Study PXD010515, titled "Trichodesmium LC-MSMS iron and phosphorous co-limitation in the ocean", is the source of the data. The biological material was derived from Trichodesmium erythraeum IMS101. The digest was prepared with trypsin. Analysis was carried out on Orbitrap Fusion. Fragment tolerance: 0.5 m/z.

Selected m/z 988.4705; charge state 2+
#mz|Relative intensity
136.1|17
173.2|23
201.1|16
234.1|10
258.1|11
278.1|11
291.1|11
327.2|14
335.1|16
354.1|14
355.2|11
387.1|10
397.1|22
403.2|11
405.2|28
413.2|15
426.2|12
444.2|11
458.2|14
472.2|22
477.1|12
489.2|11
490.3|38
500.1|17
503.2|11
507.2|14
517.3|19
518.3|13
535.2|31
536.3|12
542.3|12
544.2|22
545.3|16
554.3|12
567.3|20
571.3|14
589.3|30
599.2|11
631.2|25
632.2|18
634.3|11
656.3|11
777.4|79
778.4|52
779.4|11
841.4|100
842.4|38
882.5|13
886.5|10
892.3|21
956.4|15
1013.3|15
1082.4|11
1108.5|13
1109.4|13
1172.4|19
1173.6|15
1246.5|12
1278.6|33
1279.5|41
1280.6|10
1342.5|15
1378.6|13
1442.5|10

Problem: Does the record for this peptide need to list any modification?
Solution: Yes. Modification list: oxidation on M15.

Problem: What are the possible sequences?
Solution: SLGNYVGLSEDPLSM[Oxidation]YSK (confidence 0.99)

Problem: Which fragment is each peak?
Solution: Imm-Y = 136.1; a2 = 173.2; b2 = 201.1; y2 = 234.1; b3 = 258.1; b4-H2O = 354.1; y3 = 397.1; a5 = 507.2; b5-H2O = 517.3; b5 = 535.2; b5 M+1 = 536.3; y4 = 544.2; y5 = 631.2; b6 = 634.3; y7 = 841.4; y7 M+1 = 842.4; y8 = 956.4; y10 = 1172.4; y10 M+1 = 1173.6; y12 = 1342.5

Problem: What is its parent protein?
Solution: Tyrosine--tRNA ligase (tyrS, Q119C0), residues 240 to 257.

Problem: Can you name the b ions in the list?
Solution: b2, b3, b5 and b6.

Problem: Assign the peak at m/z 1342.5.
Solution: That's y12 at m/z 1342.5, in other words the last 12 residues (GLSEDPLSMYSK), charge 1+.